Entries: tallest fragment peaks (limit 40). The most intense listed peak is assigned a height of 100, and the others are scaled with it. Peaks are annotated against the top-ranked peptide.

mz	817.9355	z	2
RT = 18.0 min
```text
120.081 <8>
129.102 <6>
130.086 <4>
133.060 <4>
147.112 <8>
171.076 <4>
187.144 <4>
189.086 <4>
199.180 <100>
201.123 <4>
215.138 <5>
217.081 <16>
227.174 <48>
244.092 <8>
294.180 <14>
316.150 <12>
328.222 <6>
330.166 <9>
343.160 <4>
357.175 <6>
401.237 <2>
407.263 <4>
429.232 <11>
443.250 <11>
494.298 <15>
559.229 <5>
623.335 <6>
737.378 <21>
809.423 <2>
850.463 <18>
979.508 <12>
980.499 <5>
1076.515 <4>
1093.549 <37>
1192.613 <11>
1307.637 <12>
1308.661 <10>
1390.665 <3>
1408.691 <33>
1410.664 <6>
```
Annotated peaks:
120.081	imm. F
129.102	y1-H2O
130.086	y1-NH3
147.112	y1
187.144	internal IT-CO
189.086	internal TD-CO
199.180	a2
201.123	internal SL
215.138	internal IT
217.081	internal TD
227.174	b2
244.092	internal NE
294.180	y2
316.150	internal TDV
328.222	b3
330.166	internal ITD
343.160	internal VNE
357.175	internal NEI
407.263	y3
429.232	internal ITDV
443.250	b4
494.298	y4
623.335	y5
737.378	y6
809.423	prec-NH3++
850.463	y7
979.508	y8
1076.515	y9-NH3
1093.549	y9
1192.613	y10
1307.637	y11
1408.691	y12
Proposed peptides:
1. IITDVNEINESLFK	99%
Monoisotopic mass: 1633.8563 Da; Protein: Probable UDP-glucose:glycoprotein glucosyltransferase A (ggtA, Q8T191); Protein's organism: Dictyostelium discoideum

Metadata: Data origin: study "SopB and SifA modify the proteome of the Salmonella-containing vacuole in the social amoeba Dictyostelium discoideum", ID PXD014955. Species in the dataset: Dictyostelium discoideum and Salmonella enterica subsp. enterica serovar Typhimurium str. 14028S. Experimental condition: fraction: gel slice 2. Peptides were produced with trypsin as the protease. Mass spectrometer: Q Exactive. Fragmentation method: HCD.